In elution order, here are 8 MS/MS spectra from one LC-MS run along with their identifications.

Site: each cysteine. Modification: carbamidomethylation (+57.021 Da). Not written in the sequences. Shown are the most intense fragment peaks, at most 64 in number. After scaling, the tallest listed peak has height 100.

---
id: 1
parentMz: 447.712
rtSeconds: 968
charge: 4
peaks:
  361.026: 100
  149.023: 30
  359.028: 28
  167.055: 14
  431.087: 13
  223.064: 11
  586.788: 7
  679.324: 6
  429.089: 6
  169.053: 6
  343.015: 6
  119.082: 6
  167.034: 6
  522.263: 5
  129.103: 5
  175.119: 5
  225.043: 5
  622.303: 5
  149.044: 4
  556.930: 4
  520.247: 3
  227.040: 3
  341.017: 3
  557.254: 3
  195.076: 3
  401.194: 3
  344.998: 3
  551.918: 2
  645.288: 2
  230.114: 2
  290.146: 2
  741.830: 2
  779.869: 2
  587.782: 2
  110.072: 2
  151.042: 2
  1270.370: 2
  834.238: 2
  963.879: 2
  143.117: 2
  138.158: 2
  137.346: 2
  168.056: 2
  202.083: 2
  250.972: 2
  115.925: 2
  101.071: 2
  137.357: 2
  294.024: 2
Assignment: TQSNNAENKRPEEDR
Conf.: probable, 90%
Other contenders: n/a
Modified residues: none | Molecular formula: C69H114N26O30 | Calculated monoisotopic mass: 1786.8194 Da | Intensity explained: 14% | Backbone bonds with an ion: 9 of 14
Fragment annotation: 101.07 immonium Q, 175.12 y1, 230.11 b2, 290.15 y2, 401.19 y6++, 520.25 y13+++, 522.26 y8++, 586.79 y9++, 622.30 y10++, 645.29 y5, 679.32 y11++, 779.87 y13++

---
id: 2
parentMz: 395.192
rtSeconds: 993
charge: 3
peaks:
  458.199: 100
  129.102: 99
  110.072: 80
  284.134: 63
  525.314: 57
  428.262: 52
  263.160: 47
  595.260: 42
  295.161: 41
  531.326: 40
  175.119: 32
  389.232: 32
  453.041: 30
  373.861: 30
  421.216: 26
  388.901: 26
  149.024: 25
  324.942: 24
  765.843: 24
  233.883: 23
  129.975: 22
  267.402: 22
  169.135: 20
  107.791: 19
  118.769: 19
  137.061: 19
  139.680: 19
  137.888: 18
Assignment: RGEDHPAVM(+15.99)R
Conf.: probable, 90%
Other contenders: n/a
Modified residues: oxidation on M9 | Molecular formula: C47H78N18O16S | Calculated monoisotopic mass: 1182.5564 Da | Intensity explained: 46% | Backbone bonds with an ion: 3 of 9
Fragment annotation: 110.07 immonium H, 175.12 y1, 263.16 y5-CH4SO++, 295.16 y5++, 373.86 prec-CH4SO+++, 428.26 y4-CH4SO, 458.20 b4, 525.31 y5-CH4SO, 595.26 b5

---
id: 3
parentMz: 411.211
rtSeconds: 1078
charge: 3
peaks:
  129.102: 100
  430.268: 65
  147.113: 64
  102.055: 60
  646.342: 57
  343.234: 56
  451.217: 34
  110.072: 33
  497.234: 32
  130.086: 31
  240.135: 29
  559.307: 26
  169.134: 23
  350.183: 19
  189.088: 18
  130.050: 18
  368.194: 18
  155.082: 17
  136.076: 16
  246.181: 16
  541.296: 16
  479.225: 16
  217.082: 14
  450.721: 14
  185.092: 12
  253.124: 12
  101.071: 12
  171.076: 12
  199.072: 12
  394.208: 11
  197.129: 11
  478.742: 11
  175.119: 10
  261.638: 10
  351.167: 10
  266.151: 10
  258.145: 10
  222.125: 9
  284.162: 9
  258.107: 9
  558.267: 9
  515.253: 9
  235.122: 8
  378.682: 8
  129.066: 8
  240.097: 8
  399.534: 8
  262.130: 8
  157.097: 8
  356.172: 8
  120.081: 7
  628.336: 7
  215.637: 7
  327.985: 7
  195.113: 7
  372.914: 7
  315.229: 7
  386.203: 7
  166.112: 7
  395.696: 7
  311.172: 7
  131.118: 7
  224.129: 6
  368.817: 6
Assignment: EKQEASESPVK
Conf.: secure, 99%
Other contenders: n/a
Modified residues: none | Molecular formula: C51H86N14O21 | Calculated monoisotopic mass: 1230.6092 Da | Intensity explained: 69% | Backbone bonds with an ion: 9 of 10
Fragment annotation: 101.07 immonium Q, 102.06 a1, 129.10 y1-H2O, 130.09 y1-NH3, 147.11 y1, 169.13 int PV-CO, 185.09 b3-NH3++, 189.09 int SE-CO, 197.13 int PV, 199.07 int SE-H2O, 215.64 y4++, 217.08 int SE, 240.10 int QE-H2O, 240.14 b2-H2O, 246.18 y2, 258.11 int QE, 258.15 b2, 266.15 int SPV-H2O, 284.16 int SPV, 343.23 y3, 350.18 y7-H2O++, 368.19 b3-H2O, 386.20 b3, 430.27 y4, 478.74 y9-H2O++, 479.23 y9-NH3++, 497.23 b4-H2O, 515.25 b4, 541.30 y5-H2O, 559.31 y5, 628.34 y6-H2O, 646.34 y6

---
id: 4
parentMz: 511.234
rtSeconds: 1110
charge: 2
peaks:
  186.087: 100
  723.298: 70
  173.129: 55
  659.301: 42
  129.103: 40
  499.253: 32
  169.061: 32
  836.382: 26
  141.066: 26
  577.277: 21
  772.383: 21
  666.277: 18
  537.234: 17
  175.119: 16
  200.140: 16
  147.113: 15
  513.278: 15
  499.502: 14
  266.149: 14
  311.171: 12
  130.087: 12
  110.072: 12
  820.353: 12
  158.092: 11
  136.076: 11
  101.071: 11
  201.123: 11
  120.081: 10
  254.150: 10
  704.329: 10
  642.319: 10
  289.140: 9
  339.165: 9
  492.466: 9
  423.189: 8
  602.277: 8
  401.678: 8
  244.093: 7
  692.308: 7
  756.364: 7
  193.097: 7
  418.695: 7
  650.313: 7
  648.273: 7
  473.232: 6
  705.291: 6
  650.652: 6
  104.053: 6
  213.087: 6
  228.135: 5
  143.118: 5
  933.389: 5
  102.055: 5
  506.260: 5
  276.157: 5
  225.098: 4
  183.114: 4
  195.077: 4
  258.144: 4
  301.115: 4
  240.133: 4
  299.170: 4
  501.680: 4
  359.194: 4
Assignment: ANLGENM(+15.99)EK
Conf.: secure, 99%
Other contenders: n/a
Modified residues: oxidation on M7 | Molecular formula: C40H68N12O17S | Calculated monoisotopic mass: 1020.4546 Da | Intensity explained: 53% | Backbone bonds with an ion: 7 of 8
Fragment annotation: 102.06 immonium E, 104.05 immonium M, 129.10 y1-H2O, 130.09 y1-NH3, 147.11 y1, 158.09 a2, 169.06 b2-NH3, 186.09 b2, 258.14 y2-H2O, 276.16 y2, 299.17 b3, 301.12 int GEN, 339.17 b4-NH3, 359.19 y3-CH4SO, 418.70 y7++, 423.19 y3, 473.23 y4-CH4SO, 537.23 y4, 602.28 y5-CH4SO, 648.27 y5-H2O, 659.30 y6-CH4SO, 666.28 y5, 705.29 y6-H2O, 723.30 y6, 772.38 y7-CH4SO, 836.38 y7

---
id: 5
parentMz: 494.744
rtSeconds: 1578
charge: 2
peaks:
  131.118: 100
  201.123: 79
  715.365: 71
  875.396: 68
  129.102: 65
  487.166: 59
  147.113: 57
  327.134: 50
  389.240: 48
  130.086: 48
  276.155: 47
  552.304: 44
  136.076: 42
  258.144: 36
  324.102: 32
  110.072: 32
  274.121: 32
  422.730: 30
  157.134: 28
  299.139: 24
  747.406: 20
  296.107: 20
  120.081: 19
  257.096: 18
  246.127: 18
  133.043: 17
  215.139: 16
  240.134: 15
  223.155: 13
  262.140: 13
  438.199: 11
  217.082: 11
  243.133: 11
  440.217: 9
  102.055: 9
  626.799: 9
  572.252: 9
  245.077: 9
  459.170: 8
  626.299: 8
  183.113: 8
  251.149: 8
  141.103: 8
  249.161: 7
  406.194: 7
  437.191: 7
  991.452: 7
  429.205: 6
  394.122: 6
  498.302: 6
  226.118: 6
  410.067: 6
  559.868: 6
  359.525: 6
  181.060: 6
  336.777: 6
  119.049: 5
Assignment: LCYYIEK
Conf.: secure, 99%
Other contenders: n/a
Modified residues: only the fixed ones | Molecular formula: C46H69N9O13S | Calculated monoisotopic mass: 987.4736 Da | Intensity explained: 51% | Backbone bonds with an ion: 6 of 6
Fragment annotation: 102.06 immonium E, 129.10 y1-H2O, 130.09 y1-NH3, 133.04 immonium C(cam), 136.08 immonium Y, 147.11 y1, 246.13 a2, 258.14 y2-H2O, 274.12 b2, 276.16 y2, 389.24 y3, 406.19 int YIE, 437.19 b3, 438.20 y6++, 440.22 int YYI, 487.17 int CYY, 552.30 y4, 715.37 y5, 875.40 y6

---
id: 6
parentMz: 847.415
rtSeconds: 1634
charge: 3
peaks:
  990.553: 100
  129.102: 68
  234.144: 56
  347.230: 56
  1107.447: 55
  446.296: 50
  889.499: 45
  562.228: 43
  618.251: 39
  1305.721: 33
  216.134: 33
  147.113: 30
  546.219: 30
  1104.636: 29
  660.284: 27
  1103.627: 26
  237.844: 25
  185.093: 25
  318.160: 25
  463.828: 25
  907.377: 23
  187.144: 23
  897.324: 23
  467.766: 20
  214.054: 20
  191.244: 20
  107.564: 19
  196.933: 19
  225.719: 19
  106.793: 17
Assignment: SKADCPTM(+15.99)EAQTTLTTNDIVISK
Conf.: secure, 99%
Other contenders: n/a
Modified residues: oxidation on M8 | Molecular formula: C104H178N28O41S2 | Calculated monoisotopic mass: 2539.2146 Da | Intensity explained: 68% | Backbone bonds with an ion: 11 of 22
Fragment annotation: 129.10 y1-H2O, 147.11 y1, 216.13 b2, 234.14 y2, 347.23 y3, 446.30 y4, 546.22 int PTM(+15.99)EA, 562.23 b5, 618.25 b11++, 889.50 y8, 990.55 y9, 1103.63 y10, 1104.64 y10 isotope, 1107.45 b10, 1305.72 y12

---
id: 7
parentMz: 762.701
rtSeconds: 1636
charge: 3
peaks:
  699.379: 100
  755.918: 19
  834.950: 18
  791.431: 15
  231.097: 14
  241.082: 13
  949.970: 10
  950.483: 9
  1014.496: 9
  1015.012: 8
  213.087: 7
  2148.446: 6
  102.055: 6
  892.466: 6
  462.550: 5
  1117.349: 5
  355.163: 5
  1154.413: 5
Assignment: EEEDDSALPQEVSIAASRPSR
Conf.: probable, 90%
Other contenders: n/a
Modified residues: none | Molecular formula: C93H152N28O39 | Calculated monoisotopic mass: 2285.0771 Da | Intensity explained: 80% | Backbone bonds with an ion: 7 of 20
Fragment annotation: 102.06 a1, 231.10 a2, 241.08 b2-H2O, 699.38 y13++, 755.92 y14++, 791.43 y15++, 834.95 y16++, 892.47 y17++, 949.97 y18++, 1014.50 y19++

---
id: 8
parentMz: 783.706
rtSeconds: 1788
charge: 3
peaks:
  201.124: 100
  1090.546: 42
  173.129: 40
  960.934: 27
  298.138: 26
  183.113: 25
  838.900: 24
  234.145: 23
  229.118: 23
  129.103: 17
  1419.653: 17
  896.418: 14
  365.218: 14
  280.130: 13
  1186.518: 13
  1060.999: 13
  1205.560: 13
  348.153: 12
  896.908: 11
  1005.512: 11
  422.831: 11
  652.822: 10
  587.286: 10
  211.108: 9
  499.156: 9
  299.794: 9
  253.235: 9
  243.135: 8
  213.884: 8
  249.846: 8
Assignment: EVSIEDTGVDVDPEKLEMESK
Conf.: probable, 90%
Other contenders: n/a
Modified residues: none | Molecular formula: C98H161N23O41S | Calculated monoisotopic mass: 2348.0941 Da | Intensity explained: 64% | Backbone bonds with an ion: 9 of 20
Fragment annotation: 129.10 y1-H2O, 201.12 a2, 211.11 b2-H2O, 229.12 b2, 234.15 y2, 243.14 int IE, 298.14 b3-H2O, 652.82 y11++, 838.90 y15++, 896.42 y16++, 960.93 y17++, 1061.00 y19++, 1090.55 y9, 1205.56 y10, 1419.65 y12

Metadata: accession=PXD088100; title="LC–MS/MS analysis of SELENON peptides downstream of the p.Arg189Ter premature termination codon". The sample was sourced from Homo sapiens. Conditions of this sample: strain: HEK293; material: cultured cells; genotype: expressing SELENON R189* nonsense variant (FLAG-tagged); treatment: sodium selenite; dose: 1 µM; extract: whole-cell lysate, gel-separated. The proteins were cleaved with trypsin. The fragmentation method was HCD, and the measurements were made on Q Exactive.